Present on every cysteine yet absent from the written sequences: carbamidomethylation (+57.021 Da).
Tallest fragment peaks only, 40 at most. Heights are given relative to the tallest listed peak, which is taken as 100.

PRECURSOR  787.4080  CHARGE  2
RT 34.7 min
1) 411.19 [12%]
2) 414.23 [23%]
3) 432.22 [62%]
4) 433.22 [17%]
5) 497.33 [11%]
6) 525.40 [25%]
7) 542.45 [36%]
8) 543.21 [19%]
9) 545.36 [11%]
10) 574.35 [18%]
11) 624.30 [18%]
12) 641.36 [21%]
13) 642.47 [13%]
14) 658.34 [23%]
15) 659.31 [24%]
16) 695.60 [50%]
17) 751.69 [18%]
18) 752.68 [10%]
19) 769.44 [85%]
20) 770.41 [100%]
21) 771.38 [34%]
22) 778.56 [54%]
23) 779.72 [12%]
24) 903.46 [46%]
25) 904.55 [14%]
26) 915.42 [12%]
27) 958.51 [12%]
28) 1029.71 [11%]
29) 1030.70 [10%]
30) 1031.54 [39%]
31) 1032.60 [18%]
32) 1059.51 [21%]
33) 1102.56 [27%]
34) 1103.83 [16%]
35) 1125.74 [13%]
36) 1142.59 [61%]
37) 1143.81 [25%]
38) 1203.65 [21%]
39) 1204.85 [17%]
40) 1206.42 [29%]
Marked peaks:
  414.23 y(4)-H2O
  432.22 y(4)
  433.22 y(4) 13C
  525.40 b(6)-H2O
  545.36 y(5)
  641.36 y(6)-H2O
  659.31 y(6)
  695.60 y(13)++
  778.56 prec-H2O++
  903.46 y(8)
  904.55 y(8) 13C
  915.42 b(9)
  1031.54 y(9)
  1032.60 y(9) 13C
  1102.56 y(10)
  1142.59 b(11)
  1203.65 y(11)
Match: ALGETAKDENLPTSK
Probability correct: 99%
Modified residues: none | Calculated mass: 1572.7995 Da | Mass error: +1.2 ppm | Cleavages seen: 8 of 14 | Source protein: Uncharacterized protein (HNR31_002893, A0A7W0BZJ0) | Location: 129-143 | Measured neutral mass: 1572.801 Da | Order not fixed by the main ion series: A1-L2, G3-E4, D8-E9, P12-K15

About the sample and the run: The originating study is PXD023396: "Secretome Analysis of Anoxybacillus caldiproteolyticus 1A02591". Sample organism: Thermaerobacillus caldiproteolyticus. Sample conditions: strain: 1A02591; material: culture supernatant (secretome); medium: casein medium (0.3% casein, 0.2% yeast extract, artificial seawater, pH 7.5); time: 12 h growth at 55°C; extract: TCA/acetone precipitated proteins, trypsin digest; genome: JAEILW000000000. Peptides were produced with trypsin as the protease. Spectra from LTQ Orbitrap Elite, fragmentation method CID. Fragment m/z values are accurate only to about 0.5.